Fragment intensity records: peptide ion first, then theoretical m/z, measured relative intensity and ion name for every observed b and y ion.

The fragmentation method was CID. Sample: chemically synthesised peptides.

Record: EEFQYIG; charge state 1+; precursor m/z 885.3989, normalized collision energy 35
406.161 3.0 [b3]
480.245 1.0 [y4]
534.219 5.0 [b4]
627.314 4.0 [y5]
697.283 36.0 [b5]
810.367 100.0 [b6]

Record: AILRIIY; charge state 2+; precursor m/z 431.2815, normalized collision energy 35
182.081 49.0 [y1]
185.128 14.0 [b2]
284.202 3.0 [b5++]
295.165 5.0 [y2]
298.213 2.0 [b3]
339.221 1.0 [y5++]
340.745 17.0 [b6++]
395.763 3.0 [y6++]
408.249 6.0 [y3]
454.314 2.0 [b4]
564.350 12.0 [y4]
567.398 8.0 [b5]
677.434 48.0 [y5]
680.482 100.0 [b6]

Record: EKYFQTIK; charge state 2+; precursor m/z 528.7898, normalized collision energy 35
361.245 13.6 [y3]
421.208 9.1 [b3]
464.269 22.7 [y7++]
489.303 18.2 [y4]
636.372 40.9 [y5]
799.435 100.0 [y6]
910.467 4.5 [b7]

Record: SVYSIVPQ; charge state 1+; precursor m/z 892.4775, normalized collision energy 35
343.198 5.0 [y3]
550.287 16.0 [b5]
649.356 100.0 [b6]
706.377 3.0 [y6]
746.408 2.0 [b7]

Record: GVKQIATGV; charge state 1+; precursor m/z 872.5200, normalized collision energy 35
285.192 2.0 [b3]
347.193 1.0 [y4]
413.251 20.0 [b4]
460.277 1.0 [y5]
526.335 49.0 [b5]
588.335 16.0 [y6]
597.372 58.0 [b6]
698.420 100.0 [b7]
716.430 35.0 [y7]
755.441 59.0 [b8]
815.499 8.0 [y8]

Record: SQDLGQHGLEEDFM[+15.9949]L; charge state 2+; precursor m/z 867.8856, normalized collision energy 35
279.137 7.0 [y2]
331.125 2.0 [b3]
426.206 8.0 [y3]
444.209 4.0 [b4]
541.233 6.0 [y4]
617.774 1.0 [y10++]
629.289 2.0 [b6]
646.285 1.0 [y11++]
655.286 3.0 [b12++]
670.275 8.0 [y5]
702.827 4.0 [y12++]
728.821 18.0 [b13++]
760.340 2.0 [y13++]
766.348 9.0 [b7]
799.318 8.0 [y6]
802.338 100.0 [b14++]
823.369 6.0 [b8]
824.370 3.0 [y14++]
912.402 1.0 [y7]
936.453 21.0 [b9]
969.423 3.0 [y8]
1065.496 26.0 [b10]
1106.482 4.0 [y9]
1194.539 27.0 [b11]
1234.541 1.0 [y10]
1291.562 16.0 [y11]
1309.566 17.0 [b12]
1404.646 3.0 [y12]
1456.634 28.0 [b13]